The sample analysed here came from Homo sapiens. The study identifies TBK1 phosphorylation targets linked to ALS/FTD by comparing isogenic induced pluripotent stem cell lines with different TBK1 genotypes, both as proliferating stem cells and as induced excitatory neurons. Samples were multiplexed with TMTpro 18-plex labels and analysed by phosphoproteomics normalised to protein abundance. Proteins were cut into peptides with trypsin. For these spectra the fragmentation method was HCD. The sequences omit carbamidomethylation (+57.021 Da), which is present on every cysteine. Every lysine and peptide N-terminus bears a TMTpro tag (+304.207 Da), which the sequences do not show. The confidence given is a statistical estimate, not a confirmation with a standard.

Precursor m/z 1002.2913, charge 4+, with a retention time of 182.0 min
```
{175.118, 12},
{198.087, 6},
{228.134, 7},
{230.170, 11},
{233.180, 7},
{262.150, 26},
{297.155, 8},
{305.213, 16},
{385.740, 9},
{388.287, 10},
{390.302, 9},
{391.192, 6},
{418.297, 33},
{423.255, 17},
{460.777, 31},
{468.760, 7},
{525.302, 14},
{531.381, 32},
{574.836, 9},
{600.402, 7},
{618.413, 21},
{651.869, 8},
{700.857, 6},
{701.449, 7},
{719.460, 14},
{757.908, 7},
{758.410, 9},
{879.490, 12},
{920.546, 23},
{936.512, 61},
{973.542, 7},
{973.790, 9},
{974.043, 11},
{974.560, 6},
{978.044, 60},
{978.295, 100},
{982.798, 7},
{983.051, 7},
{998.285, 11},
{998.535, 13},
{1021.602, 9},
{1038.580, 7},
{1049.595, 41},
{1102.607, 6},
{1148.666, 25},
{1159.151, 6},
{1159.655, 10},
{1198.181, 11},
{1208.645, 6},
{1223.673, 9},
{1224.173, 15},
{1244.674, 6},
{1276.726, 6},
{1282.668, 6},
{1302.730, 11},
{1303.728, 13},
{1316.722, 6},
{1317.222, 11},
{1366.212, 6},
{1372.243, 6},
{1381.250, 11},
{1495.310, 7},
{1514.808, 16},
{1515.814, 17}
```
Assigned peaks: 175.118 = y1 +R; 262.150 = y2 +S; 391.192 = y3 +E; 920.546 = y5 +PK; 460.777 = y5++; 700.857 = y9++; 418.297 = b1 +L; 531.381 = b2 +L; 618.413 = b3 +S; 719.460 = b4 +T; 879.490 = b5 +C; 936.512 = b6 +G; 1049.595 = b7 +L; 1148.666 = b8 +V; 1276.726 = b9 +Q; 1303.728 = b18++; 1302.730 = y9-H3PO4; 651.869 = y9-H3PO4++; 1514.808 = y11-H3PO4; 757.908 = y11-H3PO4++; 1038.580 = y13-H3PO4++; 1102.607 = y14-H3PO4++; 1159.151 = y15-H3PO4++; 1223.673 = y16-H3PO4++; 1316.722 = y18-H3PO4++; 600.402 = b3-H2O; 701.449 = b4-H2O; 390.302 = a1; 1021.602 = a7; 228.134 = int. VQ; 305.213 = intact tag; 758.410 = y11-H3PO4++ iso1; 1159.655 = y15-H3PO4++ iso1; 1224.173 = y16-H3PO4++ iso1; 1317.222 = y18-H3PO4++ iso1; 1515.814 = y11-H3PO4 iso1
What it could be:
1. LLSTCGLVQSVELQEKPDLAES[Phospho]PKESR [99%]
Mass error: +1.1 ppm
Cleavages seen: 14 of 26
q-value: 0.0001
Source protein: Ribosomal RNA-processing protein 7 homolog A (RRP7A, Q9Y3A4)
Residues: 78-104